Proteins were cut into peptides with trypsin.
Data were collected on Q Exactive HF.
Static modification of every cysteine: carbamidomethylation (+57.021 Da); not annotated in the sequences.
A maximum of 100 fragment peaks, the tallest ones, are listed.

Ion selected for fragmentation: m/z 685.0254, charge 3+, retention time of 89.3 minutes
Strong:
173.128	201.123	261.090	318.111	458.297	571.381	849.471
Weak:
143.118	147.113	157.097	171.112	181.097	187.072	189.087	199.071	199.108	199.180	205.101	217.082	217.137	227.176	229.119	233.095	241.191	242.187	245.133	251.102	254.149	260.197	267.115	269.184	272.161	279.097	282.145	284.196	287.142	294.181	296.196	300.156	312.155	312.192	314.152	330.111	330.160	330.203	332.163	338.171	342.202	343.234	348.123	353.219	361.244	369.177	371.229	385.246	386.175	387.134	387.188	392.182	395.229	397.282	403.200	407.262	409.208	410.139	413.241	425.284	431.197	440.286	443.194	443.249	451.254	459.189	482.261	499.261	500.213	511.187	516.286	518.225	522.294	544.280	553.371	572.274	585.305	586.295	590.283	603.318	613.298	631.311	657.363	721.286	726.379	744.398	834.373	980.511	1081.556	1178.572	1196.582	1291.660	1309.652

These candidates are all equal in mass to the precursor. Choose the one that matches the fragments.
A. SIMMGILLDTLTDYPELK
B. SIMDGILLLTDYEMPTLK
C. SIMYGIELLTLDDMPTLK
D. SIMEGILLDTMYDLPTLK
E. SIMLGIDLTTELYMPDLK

D
Ion matches (b and y): 4 for A, 6 for B, 6 for C, 14 for D and 5 for E.

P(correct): 0.99
Assigned peaks:
m/z 147.113: y1
m/z 260.197: y2
m/z 361.244: y3
m/z 458.297: y4
m/z 571.381: y5
m/z 849.471: y7
m/z 980.511: y8
m/z 1081.556: y9
m/z 1196.582: y10
m/z 201.123: b2
m/z 332.163: b3
m/z 518.225: b5
m/z 631.311: b6
m/z 744.398: b7
m/z 242.187: y2-H2O
m/z 343.234: y3-H2O
m/z 440.286: y4-H2O
m/z 553.371: y5-H2O
m/z 1178.572: y10-H2O
m/z 590.283: y10-NH3++
m/z 1291.660: y11-H2O
m/z 314.152: b3-H2O
m/z 443.194: b4-H2O
m/z 500.213: b5-H2O
m/z 613.298: b6-H2O
m/z 726.379: b7-H2O
m/z 173.128: a2
m/z 603.318: a6
m/z 143.118: int(GI-CO)
m/z 171.112: int(GI)
m/z 181.097: int(PT-H2O)
m/z 187.072: int(EG)
m/z 189.087: int(DT-CO)
m/z 199.071: int(DT-H2O)
m/z 199.108: int(PT)
m/z 199.180: int(IL-CO)
m/z 205.101: int(TM-CO)
m/z 217.082: int(DT)
m/z 217.137: int(IM-CO)
m/z 227.176: int(IL)
m/z 229.119: int(LD)
m/z 233.095: int(TM)
m/z 245.133: int(IM)
m/z 251.102: int(YD-CO)
m/z 261.090: int(ME)
m/z 279.097: int(YD)
m/z 282.145: int(EGI-H2O)
m/z 284.196: int(GIL)
m/z 294.181: int(LPT-H2O)
m/z 300.156: int(EGI)
m/z 312.192: int(LPT)
m/z 318.111: int(MEG)
m/z 330.111: int(DTM-H2O)
m/z 342.202: int(LLD)
m/z 348.123: int(DTM)
m/z 392.182: int(YDL)
m/z 397.282: int(GILL)
m/z 410.139: int(MYD)
m/z 413.241: int(EGIL)
m/z 431.197: int(IMEG)
m/z 443.249: int(LLDT)
m/z 511.187: int(DTMY)